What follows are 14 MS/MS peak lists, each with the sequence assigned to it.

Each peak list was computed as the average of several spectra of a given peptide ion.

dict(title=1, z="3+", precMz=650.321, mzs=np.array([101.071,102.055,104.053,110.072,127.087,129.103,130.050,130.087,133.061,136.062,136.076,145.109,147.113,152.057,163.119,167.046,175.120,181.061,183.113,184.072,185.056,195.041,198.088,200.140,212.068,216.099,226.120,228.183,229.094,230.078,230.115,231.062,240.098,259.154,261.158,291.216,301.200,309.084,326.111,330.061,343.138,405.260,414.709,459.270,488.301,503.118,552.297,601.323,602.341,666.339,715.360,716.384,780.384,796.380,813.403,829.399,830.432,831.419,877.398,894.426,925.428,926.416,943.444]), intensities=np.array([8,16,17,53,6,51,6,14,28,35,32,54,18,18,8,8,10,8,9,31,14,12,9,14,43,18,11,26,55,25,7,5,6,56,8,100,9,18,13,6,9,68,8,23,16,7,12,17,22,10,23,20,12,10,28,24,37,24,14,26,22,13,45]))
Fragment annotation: 291.216 [y1 +K(+144.10)] | 405.260 [y2 +N] | 552.297 [y3 +M(+15.99)] | 666.339 [y4 +N] | 780.384 [y5 +N] | 894.426 [y6 +N] | 259.154 [b1 +(+144.10)-N] | 488.301 [y3-CH4SO] | 602.341 [y4-CH4SO] | 716.384 [y5-CH4SO] | 830.432 [y6-CH4SO] | 877.398 [y6-NH3] | 925.428 [b7-NH3] | 343.138 [int(NNN)] | 104.053 [immonium M] | 145.109 [tag ion] | 926.416 [b7-NH3 M+1]
Best match: (+144.10)-NLNNNNNINNNM(+15.99)NK(+144.10)
Match confidence: 0.99
Also possible: none in contention

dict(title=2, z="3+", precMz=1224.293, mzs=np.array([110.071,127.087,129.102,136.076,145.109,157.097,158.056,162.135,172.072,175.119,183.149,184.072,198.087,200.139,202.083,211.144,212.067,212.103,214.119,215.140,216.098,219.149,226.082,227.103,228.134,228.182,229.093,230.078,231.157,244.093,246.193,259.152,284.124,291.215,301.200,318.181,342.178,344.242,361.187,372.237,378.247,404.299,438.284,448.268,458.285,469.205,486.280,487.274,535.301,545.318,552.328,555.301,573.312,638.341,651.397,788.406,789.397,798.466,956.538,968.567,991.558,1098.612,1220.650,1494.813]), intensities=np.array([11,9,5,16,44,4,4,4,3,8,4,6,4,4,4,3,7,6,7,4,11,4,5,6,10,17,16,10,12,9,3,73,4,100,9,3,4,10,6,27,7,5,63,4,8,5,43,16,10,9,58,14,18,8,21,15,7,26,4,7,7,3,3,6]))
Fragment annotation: 291.215 [y1 +K(+144.10)] | 438.284 [y2 +F] | 552.328 [y3 +N] | 651.397 [y4 +V] | 798.466 [y5 +F] | 968.567 [y7 +GI] | 1494.813 [y12] | 991.558 [y16 2+] | 1220.650 [y20 2+] | 259.152 [b1 +(+144.10)-N] | 372.237 [b2 +L] | 486.280 [b3 +N] | 573.312 [b4 +S] | 788.406 [b6 +TN] | 535.301 [y3-NH3] | 555.301 [b4-H2O] | 231.157 [a1] | 344.242 [a2] | 458.285 [a3] | 545.318 [a4] | 184.072 [int(NS-H2O)] | 198.087 [int(TN-H2O)] | 200.139 [int(LN-CO)] | 202.083 [int(NS)] | 214.119 [int(NV)] | 216.098 [int(TN)] | 227.103 [int(PE)] | 228.134 [int(LN)] | 229.093 [int(NN)] | 318.181 [int(VAF)] | 361.187 [int(FVN)] | 145.109 [tag ion] | 789.397 [b6 M+1]
Best match: (+144.10)-NLNSTNTNNNMNNVAFLRPETAQGIFVNFK(+144.10)
Match confidence: 0.90
Also possible: none in contention

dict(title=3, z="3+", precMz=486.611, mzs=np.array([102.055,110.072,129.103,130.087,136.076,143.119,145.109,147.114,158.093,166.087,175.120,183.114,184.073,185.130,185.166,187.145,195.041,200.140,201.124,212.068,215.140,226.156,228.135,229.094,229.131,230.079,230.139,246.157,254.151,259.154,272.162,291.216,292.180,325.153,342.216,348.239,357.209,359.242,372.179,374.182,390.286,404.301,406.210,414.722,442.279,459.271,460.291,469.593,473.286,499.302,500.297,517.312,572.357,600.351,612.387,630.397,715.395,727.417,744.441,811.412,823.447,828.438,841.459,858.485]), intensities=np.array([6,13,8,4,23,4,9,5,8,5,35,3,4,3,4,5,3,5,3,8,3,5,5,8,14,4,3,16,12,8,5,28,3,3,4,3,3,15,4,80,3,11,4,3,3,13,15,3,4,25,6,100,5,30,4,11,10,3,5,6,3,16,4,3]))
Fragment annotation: 175.120 [y1 +R] | 246.157 [y2 +A] | 359.242 [y3 +I] | 460.291 [y4 +T] | 517.312 [y5 +G] | 630.397 [y6 +L] | 744.441 [y7 +N] | 858.485 [y8 +N] | 259.154 [b1 +(+144.10)-N] | 374.182 [b2 +D] | 600.351 [b4 +LI] | 828.438 [b6 +NN] | 158.093 [y1-NH3] | 229.131 [y2-NH3] | 342.216 [y3-NH3] | 442.279 [y4-H2O] | 499.302 [y5-H2O] | 612.387 [y6-H2O] | 727.417 [y7-NH3] | 841.459 [y8-NH3] | 811.412 [b6-NH3] | 459.271 [a3] | 572.357 [a4] | 185.130 [int(IA)] | 187.145 [int(TI-CO)] | 200.140 [int(IN-CO)] | 215.140 [int(TI)] | 228.135 [int(IN)] | 229.094 [int(NN)] | 254.151 [int(LGT-H2O)] | 272.162 [int(LGT)] | 145.109 [tag ion] | 500.297 [y5-H2O M+1]
Best match: (+144.10)-NDLINNLGTIAR
Match confidence: 0.99
Also possible: none in contention

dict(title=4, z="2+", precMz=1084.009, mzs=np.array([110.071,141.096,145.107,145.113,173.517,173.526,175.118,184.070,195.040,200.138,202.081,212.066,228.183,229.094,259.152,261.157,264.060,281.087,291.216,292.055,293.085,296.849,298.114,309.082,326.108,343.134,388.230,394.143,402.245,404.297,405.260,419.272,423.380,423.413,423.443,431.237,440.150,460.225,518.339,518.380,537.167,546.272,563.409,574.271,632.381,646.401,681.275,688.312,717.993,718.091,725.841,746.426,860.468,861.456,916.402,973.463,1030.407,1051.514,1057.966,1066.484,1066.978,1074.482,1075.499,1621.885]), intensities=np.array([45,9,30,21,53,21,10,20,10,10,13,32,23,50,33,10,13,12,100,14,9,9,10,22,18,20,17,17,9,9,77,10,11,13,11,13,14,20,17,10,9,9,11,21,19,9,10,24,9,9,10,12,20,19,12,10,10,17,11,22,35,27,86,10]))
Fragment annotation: 291.216 [y1 +K(+144.10)] | 405.260 [y2 +N] | 518.339 [y3 +I] | 632.381 [y4 +N] | 746.426 [y5 +N] | 860.468 [y6 +N] | 259.152 [b1 +(+144.10)-N] | 460.225 [b3 +SN] | 574.271 [b4 +N] | 688.312 [b5 +N] | 916.402 [b7 +NN] | 388.230 [y2-NH3] | 546.272 [a4] | 1075.499 [parent-NH3 2+] | 343.134 [int(NNN)] | 145.107 [tag ion]
Best match: (+144.10)-NSNNNNNNNYNNNINK(+144.10)
Match confidence: 0.99
Also possible: none in contention

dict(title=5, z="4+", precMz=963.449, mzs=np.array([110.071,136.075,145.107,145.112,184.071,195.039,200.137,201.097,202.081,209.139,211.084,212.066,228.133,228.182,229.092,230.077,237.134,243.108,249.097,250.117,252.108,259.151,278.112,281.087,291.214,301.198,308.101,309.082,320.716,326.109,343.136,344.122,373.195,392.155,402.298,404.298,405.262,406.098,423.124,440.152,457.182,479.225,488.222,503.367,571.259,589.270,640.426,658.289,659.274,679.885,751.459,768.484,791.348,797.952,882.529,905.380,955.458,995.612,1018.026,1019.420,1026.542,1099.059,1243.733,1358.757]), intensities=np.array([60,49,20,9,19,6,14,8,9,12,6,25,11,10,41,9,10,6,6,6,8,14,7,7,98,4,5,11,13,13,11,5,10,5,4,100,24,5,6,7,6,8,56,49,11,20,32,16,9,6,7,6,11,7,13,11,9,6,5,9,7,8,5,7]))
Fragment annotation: 291.214 [y1 +K(+144.10)] | 404.298 [y2 +L] | 503.367 [y3 +V] | 640.426 [y4 +H] | 320.716 [y4 2+] | 768.484 [y5 +Q] | 882.529 [y6 +N] | 995.612 [y7 +L] | 1243.733 [y9 +TF] | 1358.757 [y10 +D] | 679.885 [y10 2+] | 797.952 [y12 2+ +HV] | 259.151 [b1 +(+144.10)-N] | 373.195 [b2 +N] | 488.222 [b3 +D] | 589.270 [b4 +T] | 751.459 [y5-NH3] | 1099.059 [y17-NH3 2+] | 571.259 [b4-H2O] | 658.289 [b5-H2O] | 659.274 [b5-NH3] | 184.071 [int(SN-H2O)] | 200.137 [int(LN-CO)] | 201.097 [int(NN-CO)] | 202.081 [int(SN)] | 209.139 [int(HV-CO)] | 228.133 [int(LN)] | 229.092 [int(NN)] | 230.077 [int(ND)] | 237.134 [int(HV)] | 243.108 [int(NQ)] | 250.117 [int(NY-CO)] | 252.108 [int(NH)] | 278.112 [int(NY)] | 343.136 [int(NNN)] | 392.155 [int(NNY)] | 457.182 [int(NNNN)] | 110.071 [immonium H] | 136.075 [immonium Y] | 145.107 [tag ion]
Best match: (+144.10)-NNDTSNNNNNNNYYNNNNHVDTFLNQHVLK(+144.10)
Match confidence: 0.90
Also possible: none in contention

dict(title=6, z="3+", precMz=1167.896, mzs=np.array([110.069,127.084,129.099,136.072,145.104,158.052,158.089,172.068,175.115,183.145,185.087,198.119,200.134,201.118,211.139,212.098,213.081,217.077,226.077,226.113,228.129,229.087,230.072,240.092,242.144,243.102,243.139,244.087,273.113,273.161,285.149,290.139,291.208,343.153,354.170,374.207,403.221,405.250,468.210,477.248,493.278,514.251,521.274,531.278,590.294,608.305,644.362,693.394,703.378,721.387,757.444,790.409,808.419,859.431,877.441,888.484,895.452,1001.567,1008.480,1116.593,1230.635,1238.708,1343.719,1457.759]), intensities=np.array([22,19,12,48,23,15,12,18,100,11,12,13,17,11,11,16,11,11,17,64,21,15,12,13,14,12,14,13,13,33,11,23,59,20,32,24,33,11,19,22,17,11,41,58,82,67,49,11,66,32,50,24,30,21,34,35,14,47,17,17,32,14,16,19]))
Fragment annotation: 175.115 [y1 +R] | 290.139 [y2 +D] | 403.221 [y3 +L] | 531.278 [y4 +Q] | 644.362 [y5 +L] | 757.444 [y6 +L] | 888.484 [y7 +M] | 1001.567 [y8 +L] | 1116.593 [y9 +D] | 1230.635 [y10 +N] | 1343.719 [y11 +L] | 1457.759 [y12 +N] | 273.161 [b1 +(+144.10)-Q] | 374.207 [b2 +T] | 521.274 [b3 +F] | 608.305 [b4 +S] | 721.387 [b5 +I] | 808.419 [b6 +S] | 895.452 [b7 +S] | 158.089 [y1-NH3] | 273.113 [y2-NH3] | 514.251 [y4-NH3] | 590.294 [b4-H2O] | 703.378 [b5-H2O] | 790.409 [b6-H2O] | 877.441 [b7-H2O] | 1008.480 [b8-H2O] | 493.278 [a3] | 693.394 [a5] | 172.068 [int(NG)] | 185.087 [int(DP-CO)] | 198.119 [int(PQ-CO)] | 200.134 [int(NL-CO)] | 201.118 [int(SI)] | 213.081 [int(DP)] | 217.077 [int(SE)] | 226.077 [int(EN-H2O)] | 226.113 [int(PQ)] | 228.129 [int(NL)] | 230.072 [int(ND)] | 242.144 [int(LQ)] | 243.102 [int(QN)] | 244.087 [int(EN)] | 343.153 [int(LND)] | 354.170 [int(PQQ)] | 468.210 [int(PQQN)] | 136.072 [immonium Y] | 145.104 [tag ion]
Best match: (+144.10)-QTFSISSMSENGYDPQQNLNDLMLLQLDR
Match confidence: 0.99
Also possible: none in contention

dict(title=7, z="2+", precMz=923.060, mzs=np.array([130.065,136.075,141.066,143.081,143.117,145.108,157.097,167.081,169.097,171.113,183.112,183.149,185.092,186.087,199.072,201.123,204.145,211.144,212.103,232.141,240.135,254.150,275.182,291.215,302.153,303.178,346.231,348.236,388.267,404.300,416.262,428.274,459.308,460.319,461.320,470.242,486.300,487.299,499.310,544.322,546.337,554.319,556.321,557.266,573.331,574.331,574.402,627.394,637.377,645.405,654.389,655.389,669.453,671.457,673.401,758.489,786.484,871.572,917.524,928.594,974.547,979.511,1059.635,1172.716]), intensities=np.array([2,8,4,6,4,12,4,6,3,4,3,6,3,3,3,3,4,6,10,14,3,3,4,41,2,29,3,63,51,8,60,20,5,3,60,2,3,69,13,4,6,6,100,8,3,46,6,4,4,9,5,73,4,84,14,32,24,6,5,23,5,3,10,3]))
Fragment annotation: 291.215 [y1 +K(+144.10)] | 348.236 [y2 +G] | 461.320 [y3 +L] | 574.402 [y4 +I] | 671.457 [y5 +P] | 758.489 [y6 +S] | 871.572 [y7 +L] | 928.594 [y8 +G] | 1059.635 [y9 +M] | 1172.716 [y10 +I] | 232.141 [b1 +(+144.10)-S] | 303.178 [b2 +A] | 416.262 [b3 +L] | 487.299 [b4 +A] | 574.331 [b5 +S] | 673.401 [b6 +V] | 786.484 [b7 +I] | 917.524 [b8 +M] | 974.547 [b9 +G] | 627.394 [y11-H2O 2+] | 556.321 [b5-H2O] | 655.389 [b6-H2O] | 204.145 [a1] | 275.182 [a2] | 388.267 [a3] | 459.308 [a4] | 546.337 [a5] | 645.405 [a6] | 143.117 [int(GL-CO)] | 157.097 [int(SP-CO)] | 167.081 [int(SP-H2O)] | 171.113 [int(GL)] | 183.112 [int(LS-H2O)] | 183.149 [int(PI-CO)] | 185.092 [int(SP)] | 201.123 [int(LS)] | 211.144 [int(PI)] | 302.153 [int(IMG)] | 145.108 [tag ion]
Best match: (+144.10)-SALASVIMGLSPILGK(+144.10)
Match confidence: 0.99
Also possible: none in contention

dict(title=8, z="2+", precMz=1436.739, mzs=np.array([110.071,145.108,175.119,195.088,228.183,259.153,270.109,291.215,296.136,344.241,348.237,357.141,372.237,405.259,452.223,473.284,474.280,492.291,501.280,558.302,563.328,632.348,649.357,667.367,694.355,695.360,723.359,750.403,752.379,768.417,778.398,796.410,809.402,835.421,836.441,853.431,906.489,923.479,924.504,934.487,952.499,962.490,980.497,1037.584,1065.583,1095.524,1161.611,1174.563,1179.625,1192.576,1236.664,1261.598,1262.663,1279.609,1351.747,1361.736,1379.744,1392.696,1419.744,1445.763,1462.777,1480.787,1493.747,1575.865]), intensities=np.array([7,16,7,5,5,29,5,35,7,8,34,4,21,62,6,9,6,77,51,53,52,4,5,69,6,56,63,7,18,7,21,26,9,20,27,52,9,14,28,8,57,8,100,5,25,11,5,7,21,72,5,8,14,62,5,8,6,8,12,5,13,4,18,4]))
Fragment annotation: 291.215 [y1 +K(+144.10)] | 348.237 [y2 +G] | 405.259 [y3 +G] | 492.291 [y4 +S] | 563.328 [y5 +A] | 723.359 [y6 +C(+57.02)] | 836.441 [y7 +L] | 923.479 [y8 +S] | 980.497 [y9 +G] | 1095.524 [y10 +D] | 1192.576 [y11 +P] | 1279.609 [y12 +S] | 1392.696 [y13 +I] | 1493.747 [y14 +T] | 259.153 [b1 +(+144.10)-N] | 372.237 [b2 +L] | 501.280 [b3 +E] | 558.302 [b4 +G] | 695.360 [b5 +H] | 796.410 [b6 +T] | 853.431 [b7 +G] | 952.499 [b8 +V] | 1065.583 [b9 +L] | 1179.625 [b10 +N] | 1379.744 [b12 +TV] | 1480.787 [b13 +T] | 474.280 [y4-H2O] | 962.490 [y9-H2O] | 1174.563 [y11-H2O] | 1261.598 [y12-H2O] | 778.398 [b6-H2O] | 835.421 [b7-H2O] | 934.487 [b8-H2O] | 1161.611 [b10-H2O] | 1262.663 [b11-H2O] | 1361.736 [b12-H2O] | 1462.777 [b13-H2O] | 1575.865 [b14-H2O] | 344.241 [a2] | 473.284 [a3] | 667.367 [a5] | 768.417 [a6] | 924.504 [a8] | 1037.584 [a9] | 1351.747 [a12] | 195.088 [int(GH)] | 270.109 [int(PDG)] | 296.136 [int(GHT)] | 357.141 [int(SPDG)] | 110.071 [immonium H] | 145.108 [tag ion]
Best match: (+144.10)-NLEGHTGVLNTVTISPDGSLC(+57.02)ASGGK(+144.10)
Match confidence: 0.99
Also possible: none in contention

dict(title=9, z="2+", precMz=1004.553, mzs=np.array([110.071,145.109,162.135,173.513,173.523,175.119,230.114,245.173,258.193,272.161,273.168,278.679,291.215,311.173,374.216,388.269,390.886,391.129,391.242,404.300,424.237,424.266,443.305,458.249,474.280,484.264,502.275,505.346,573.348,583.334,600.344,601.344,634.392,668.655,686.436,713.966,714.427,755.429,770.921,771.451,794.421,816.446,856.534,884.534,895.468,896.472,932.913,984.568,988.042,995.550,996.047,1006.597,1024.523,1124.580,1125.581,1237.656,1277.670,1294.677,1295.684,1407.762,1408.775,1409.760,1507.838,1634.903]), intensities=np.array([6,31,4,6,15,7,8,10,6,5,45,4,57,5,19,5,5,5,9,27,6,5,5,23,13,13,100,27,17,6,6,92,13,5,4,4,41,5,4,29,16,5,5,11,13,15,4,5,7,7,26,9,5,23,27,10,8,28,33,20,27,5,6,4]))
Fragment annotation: 291.215 [y1 +K(+144.10)] | 404.300 [y2 +L] | 505.346 [y3 +T] | 634.392 [y4 +E] | 794.421 [y5 +C(+57.02)] | 895.468 [y6 +T] | 1124.580 [y8 +TQ] | 1237.656 [y9 +L] | 1294.677 [y10 +G] | 1407.762 [y11 +L] | 1634.903 [y13 +QV] | 273.168 [b1 +(+144.10)-Q] | 374.216 [b2 +T] | 502.275 [b3 +Q] | 601.344 [b4 +V] | 714.427 [b5 +L] | 771.451 [b6 +G] | 884.534 [b7 +L] | 484.264 [b3-H2O] | 583.334 [b4-H2O] | 245.173 [a1] | 474.280 [a3] | 573.348 [a4] | 686.436 [a5] | 856.534 [a7] | 995.550 [parent-H2O 2+] | 996.047 [parent-NH3 2+] | 230.114 [int(TQ)] | 272.161 [int(GLT)] | 391.129 [int(TC(+57.02)E)] | 145.109 [tag ion] | 896.472 [y6 M+1] | 1125.581 [y8 M+1] | 1295.684 [y10 M+1] | 1408.775 [y11 M+1] | 1409.760 [y11 M+2]
Best match: (+144.10)-QTQVLGLTQTC(+57.02)ETLK(+144.10)
Match confidence: 0.99
Also possible: none in contention

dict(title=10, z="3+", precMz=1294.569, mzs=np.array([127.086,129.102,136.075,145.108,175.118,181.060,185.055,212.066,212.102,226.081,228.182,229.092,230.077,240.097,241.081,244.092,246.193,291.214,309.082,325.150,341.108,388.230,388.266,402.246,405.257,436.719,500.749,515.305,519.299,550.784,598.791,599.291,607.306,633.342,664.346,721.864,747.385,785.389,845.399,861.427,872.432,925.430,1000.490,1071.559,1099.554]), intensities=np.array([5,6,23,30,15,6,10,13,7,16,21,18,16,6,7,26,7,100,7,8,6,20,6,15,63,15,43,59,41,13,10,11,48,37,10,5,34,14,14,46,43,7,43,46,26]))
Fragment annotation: 291.214 [y1 +K(+144.10)] | 405.257 [y2 +N] | 519.299 [y3 +N] | 633.342 [y4 +N] | 747.385 [y5 +N] | 861.427 [y6 +N] | 515.305 [b3 +(+144.10)-RVD] | 872.432 [b6 +NNE] | 436.719 [b6 2+] | 1000.490 [b7 +Q] | 500.749 [b7 2+] | 1099.554 [b8 +V] | 607.306 [b9 2+ +N] | 785.389 [b12 2+ +INE] | 388.230 [y2-NH3] | 598.791 [b9-NH3 2+] | 1071.559 [a8] | 226.081 [int(NE-H2O)] | 229.092 [int(NN)] | 230.077 [int(DN)] | 244.092 [int(NE)] | 136.075 [immonium Y] | 145.108 [tag ion] | 599.291 [b9-NH3 2+ M+1]
Best match: (+144.10)-RVDNNEQVNINEYDEDENDDDNNINNNNNK(+144.10)
Match confidence: 0.90
Also possible: none in contention

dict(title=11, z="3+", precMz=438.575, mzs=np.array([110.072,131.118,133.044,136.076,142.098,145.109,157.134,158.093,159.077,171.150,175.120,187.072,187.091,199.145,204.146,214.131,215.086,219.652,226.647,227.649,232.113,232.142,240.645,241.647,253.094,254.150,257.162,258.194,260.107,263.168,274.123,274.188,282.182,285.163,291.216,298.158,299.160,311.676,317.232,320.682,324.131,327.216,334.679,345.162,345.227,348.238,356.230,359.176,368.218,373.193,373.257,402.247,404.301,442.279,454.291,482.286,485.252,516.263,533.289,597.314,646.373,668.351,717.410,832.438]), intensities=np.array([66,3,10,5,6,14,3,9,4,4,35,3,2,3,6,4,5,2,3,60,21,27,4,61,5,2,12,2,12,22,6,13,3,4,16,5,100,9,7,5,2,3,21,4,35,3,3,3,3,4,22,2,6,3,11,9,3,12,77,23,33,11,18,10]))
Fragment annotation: 175.120 [y1 +R] | 274.188 [y2 +V] | 373.257 [y3 +V] | 533.289 [y4 +C(+57.02)] | 646.373 [y5 +L] | 717.410 [y6 +A] | 832.438 [y7 +D] | 485.252 [y8 2+ +H] | 232.142 [b1 +(+144.10)-S] | 345.227 [b2 +L] | 482.286 [b3 +H] | 241.647 [b3 2+] | 597.314 [b4 +D] | 299.160 [b4 2+] | 668.351 [b5 +A] | 334.679 [b5 2+] | 158.093 [y1-NH3] | 257.162 [y2-NH3] | 356.230 [y3-NH3] | 516.263 [y4-NH3] | 327.216 [b2-H2O] | 204.146 [a1] | 317.232 [a2] | 454.291 [a3] | 159.077 [int(DA-CO)] | 171.150 [int(VV-CO)] | 187.072 [int(DA)] | 199.145 [int(VV)] | 232.113 [int(C(+57.02)V-CO)] | 253.094 [int(HD)] | 260.107 [int(C(+57.02)V)] | 274.123 [int(LC(+57.02))] | 324.131 [int(HDA)] | 345.162 [int(ALC(+57.02))] | 359.176 [int(C(+57.02)VV)] | 373.193 [int(LC(+57.02)V)] | 110.072 [immonium H] | 133.044 [immonium C(cam)] | 145.109 [tag ion]
Best match: (+144.10)-SLHDALC(+57.02)VVR
Match confidence: 0.99
Also possible: none in contention

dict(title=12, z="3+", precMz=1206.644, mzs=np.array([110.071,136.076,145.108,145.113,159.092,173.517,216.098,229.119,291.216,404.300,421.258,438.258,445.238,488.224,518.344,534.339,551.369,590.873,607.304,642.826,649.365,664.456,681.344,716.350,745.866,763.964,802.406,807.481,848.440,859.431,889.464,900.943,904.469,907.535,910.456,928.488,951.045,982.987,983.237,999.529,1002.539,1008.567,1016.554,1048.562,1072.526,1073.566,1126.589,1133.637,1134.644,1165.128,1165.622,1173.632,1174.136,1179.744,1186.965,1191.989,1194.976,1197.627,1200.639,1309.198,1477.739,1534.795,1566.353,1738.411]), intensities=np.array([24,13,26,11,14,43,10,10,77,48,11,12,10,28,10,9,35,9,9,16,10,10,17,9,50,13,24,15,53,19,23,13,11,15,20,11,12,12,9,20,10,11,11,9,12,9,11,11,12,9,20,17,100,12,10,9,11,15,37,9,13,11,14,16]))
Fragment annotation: 291.216 [y1 +K(+144.10)] | 404.300 [y2 +L] | 551.369 [y3 +F] | 664.456 [y4 +I] | 907.535 [y6 +NE] | 1179.744 [y7 +K(+144.10)] | 763.964 [y10 2+ +SFL] | 807.481 [y11 2+ +S] | 951.045 [y13 2+ +TW] | 488.224 [b3 +(+144.10)-NND] | 889.464 [b5 +K(+144.10)E] | 445.238 [b5 2+] | 681.344 [b9 2+] | 745.866 [b10 2+ +E] | 802.406 [b11 2+ +L] | 859.431 [b12 2+ +N] | 1477.739 [b21 2+] | 534.339 [y3-NH3] | 900.943 [b13-H2O 2+] | 1200.639 [parent-H2O 3+] | 216.098 [int(NT)] | 159.092 [immonium W] | 145.108 [tag ion]
Best match: (+144.10)-NNDK(+144.10)EITEEELNTWSSFLK(+144.10)NEIFLK(+144.10)
Match confidence: 0.99
Also possible: none in contention

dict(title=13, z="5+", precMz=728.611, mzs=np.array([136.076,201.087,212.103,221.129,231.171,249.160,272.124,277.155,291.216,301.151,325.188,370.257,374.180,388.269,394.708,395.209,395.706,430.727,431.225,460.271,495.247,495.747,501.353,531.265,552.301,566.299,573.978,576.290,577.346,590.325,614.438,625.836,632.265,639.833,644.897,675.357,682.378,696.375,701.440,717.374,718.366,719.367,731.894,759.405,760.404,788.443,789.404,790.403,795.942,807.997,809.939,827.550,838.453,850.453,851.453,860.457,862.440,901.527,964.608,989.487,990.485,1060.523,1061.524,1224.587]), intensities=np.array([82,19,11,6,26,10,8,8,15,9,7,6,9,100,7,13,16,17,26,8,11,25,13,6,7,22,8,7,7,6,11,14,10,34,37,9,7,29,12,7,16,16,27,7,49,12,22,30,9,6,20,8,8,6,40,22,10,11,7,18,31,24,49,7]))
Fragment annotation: 291.216 [y1 +K(+144.10)] | 388.269 [y2 +P] | 501.353 [y3 +L] | 614.438 [y4 +L] | 827.550 [y6 +NV] | 964.608 [y7 +H] | 644.897 [y10 2+ +PNI] | 701.440 [y11 2+ +L] | 807.997 [y14 2+ +GGV] | 374.180 [b2 +(+144.10)-ND] | 632.265 [b4 +EE] | 566.299 [b7 2+ +LNK(+144.10)] | 639.833 [b8 2+ +F] | 696.375 [b9 2+ +L] | 731.894 [b10 2+ +A] | 760.404 [b11 2+ +G] | 809.939 [b12 2+ +V] | 860.457 [b13 2+ +T] | 370.257 [y2-H2O] | 851.453 [b13-H2O 2+] | 212.103 [int(PN)] | 301.151 [int(SGGV)] | 325.188 [int(LPN)] | 576.290 [int(PNIHN)] | 675.357 [int(PNIHNV)]
Best match: (+144.10)-NDEELNK(+144.10)FLAGVTFASGGVLPNIHNVLLPK(+144.10)
Match confidence: 0.99
Also possible: none in contention

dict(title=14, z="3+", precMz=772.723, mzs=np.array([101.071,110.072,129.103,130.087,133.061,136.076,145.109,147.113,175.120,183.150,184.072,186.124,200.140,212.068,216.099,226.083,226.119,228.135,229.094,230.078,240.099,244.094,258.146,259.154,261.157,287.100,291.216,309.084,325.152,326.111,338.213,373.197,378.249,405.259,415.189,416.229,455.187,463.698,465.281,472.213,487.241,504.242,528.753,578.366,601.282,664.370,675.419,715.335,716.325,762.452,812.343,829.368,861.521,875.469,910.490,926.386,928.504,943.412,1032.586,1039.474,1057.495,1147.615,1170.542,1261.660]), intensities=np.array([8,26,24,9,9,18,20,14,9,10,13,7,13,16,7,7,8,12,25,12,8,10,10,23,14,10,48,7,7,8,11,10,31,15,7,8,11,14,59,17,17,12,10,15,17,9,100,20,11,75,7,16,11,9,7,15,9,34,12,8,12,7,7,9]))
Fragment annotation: 291.216 [y1 +K(+144.10)] | 378.249 [y2 +S] | 465.281 [y3 +S] | 578.366 [y4 +L] | 675.419 [y5 +P] | 338.213 [y5 2+] | 762.452 [y6 +S] | 861.521 [y7 +V] | 1032.586 [y9 +GN] | 259.154 [b1 +(+144.10)-N] | 373.197 [b2 +N] | 487.241 [b3 +N] | 601.282 [b4 +N] | 715.335 [b5 +N] | 829.368 [b6 +N] | 943.412 [b7 +N] | 1170.542 [b9 +IN] | 812.343 [b6-NH3] | 926.386 [b7-NH3] | 1039.474 [b8-NH3] | 200.140 [int(NI-CO)] | 228.135 [int(NI)] | 229.094 [int(NN)] | 145.109 [tag ion]
Best match: (+144.10)-NNNNNNNINNGNVSPLSSK(+144.10)
Match confidence: 0.99
Also possible: none in contention

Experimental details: Organism(s): Plasmodium falciparum. Peptide fragmentation: HCD.